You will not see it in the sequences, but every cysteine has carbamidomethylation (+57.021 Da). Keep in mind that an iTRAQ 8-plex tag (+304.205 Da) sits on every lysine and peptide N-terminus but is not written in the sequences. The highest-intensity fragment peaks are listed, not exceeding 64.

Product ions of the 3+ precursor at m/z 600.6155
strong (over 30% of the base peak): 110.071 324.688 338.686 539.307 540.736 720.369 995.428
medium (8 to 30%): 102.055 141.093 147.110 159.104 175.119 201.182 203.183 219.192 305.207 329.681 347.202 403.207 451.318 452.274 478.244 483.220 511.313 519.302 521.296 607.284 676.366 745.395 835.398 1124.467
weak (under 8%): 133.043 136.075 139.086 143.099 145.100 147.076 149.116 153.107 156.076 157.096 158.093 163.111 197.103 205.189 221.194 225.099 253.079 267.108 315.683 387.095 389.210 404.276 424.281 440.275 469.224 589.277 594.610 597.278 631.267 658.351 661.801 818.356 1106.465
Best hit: FSHECN[Deamidated]LEMTAR (prob. 99%)
PTMs: deamidation on N6
Elemental formula: C68[13C]7H118N21[15N]O25S2
Monoisotopic mass: 1798.8285 Da
Matched intensity: 72%
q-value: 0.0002
Protein: Angiotensin-converting enzyme (C7M84_002895, A0A3R7PPB7)
Protein positions: 8-19
Taxon: Penaeus vannamei
Ion assignments: immonium E 102.06; immonium H 110.07; immonium C(cam) 133.04; y_1-NH3 158.09; y_1 175.12; int(SH-CO) 197.10; int(SH) 225.10; int(HE) 267.11; b_3-H2O^2 329.68; b_3^2 338.69; y_3 347.20; b_4^2 403.21; a_1 424.28; b_1 452.27; y_4 478.24; b_5^2 483.22; a_2 511.31; b_2-H2O 521.30; b_2 539.31; b_6^2 540.74; y_5-H2O 589.28; parent-H2O^3 594.61; b_7^2 597.28; y_5 607.28; y_10^2 631.27; b_3-H2O 658.35; b_8^2 661.80; b_3 676.37; y_6 720.37; y_7-NH3 818.36; y_7 835.40; y_8 995.43; y_9-H2O 1106.47; y_9 1124.47

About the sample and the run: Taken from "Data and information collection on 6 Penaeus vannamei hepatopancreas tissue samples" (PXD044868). Species: Penaeus vannamei. Sample conditions: material: hepatopancreas; treatment: white spot syndrome virus infection; time: 12 h post infection. Digestion: trypsin. Instrument of acquisition: Q Exactive HF.